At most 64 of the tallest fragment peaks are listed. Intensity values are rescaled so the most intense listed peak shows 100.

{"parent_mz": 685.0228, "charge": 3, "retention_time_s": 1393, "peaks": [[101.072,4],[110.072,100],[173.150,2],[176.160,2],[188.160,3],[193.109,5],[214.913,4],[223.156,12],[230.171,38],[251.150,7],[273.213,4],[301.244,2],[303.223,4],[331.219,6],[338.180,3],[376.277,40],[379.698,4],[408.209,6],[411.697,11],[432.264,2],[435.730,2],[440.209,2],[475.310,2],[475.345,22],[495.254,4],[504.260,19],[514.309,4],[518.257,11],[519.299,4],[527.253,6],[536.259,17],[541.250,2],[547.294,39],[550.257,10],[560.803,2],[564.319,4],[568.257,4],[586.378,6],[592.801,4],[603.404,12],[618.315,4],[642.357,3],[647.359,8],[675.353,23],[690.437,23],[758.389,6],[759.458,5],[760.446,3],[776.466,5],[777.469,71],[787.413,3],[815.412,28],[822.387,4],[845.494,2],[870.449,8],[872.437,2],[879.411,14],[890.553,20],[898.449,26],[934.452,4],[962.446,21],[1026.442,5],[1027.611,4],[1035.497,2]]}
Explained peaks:
* 376.277 = y1 +K(tmt)
* 475.345 = y2 +V
* 603.404 = y3 +Q
* 690.437 = y4 +S
* 777.469 = y5 +S
* 890.553 = y6 +I
* 1027.611 = y7 +H
* 514.309 = y7++
* 331.219 = b1 +(tmt)-T
* 432.264 = b2 +T
* 547.294 = b3 +D
* 675.353 = b4 +Q
* 822.387 = b5 +M(ox)
* 879.411 = b6 +G
* 1026.442 = b7 +M(ox)
* 586.378 = y3-NH3
* 759.458 = y5-H2O
* 760.446 = y5-NH3
* 758.389 = b5-CH4SO
* 815.412 = b6-CH4SO
* 962.446 = b7-CH4SO
* 303.223 = a1
* 519.299 = a3
* 647.359 = a4
* 223.156 = internal HI-CO
* 251.150 = internal HI
* 338.180 = internal HIS
* 101.072 = imm(Q)
* 110.072 = imm(H)
* 230.171 = intact tag
Matches:
#1 (tmt)-TTDQM(ox)GM(ox)HISSQVK(tmt), 99%
Molecular formula: C79[13C]8H147N21[15N]2O29S2 | Error: +3.9 ppm | Intensity explained: 74% | Bond coverage: 13 of 13 | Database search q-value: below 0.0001 | Species: Mus musculus

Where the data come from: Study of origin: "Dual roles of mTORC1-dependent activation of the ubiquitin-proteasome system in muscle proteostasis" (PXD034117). Taxonomy: Mus musculus. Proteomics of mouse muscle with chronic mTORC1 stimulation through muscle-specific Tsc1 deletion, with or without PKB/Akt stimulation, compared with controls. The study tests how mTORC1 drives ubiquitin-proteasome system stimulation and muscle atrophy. Experimental condition: material: skeletal muscle. The proteins had been digested by trypsin. The instrument used was Q Exactive HF.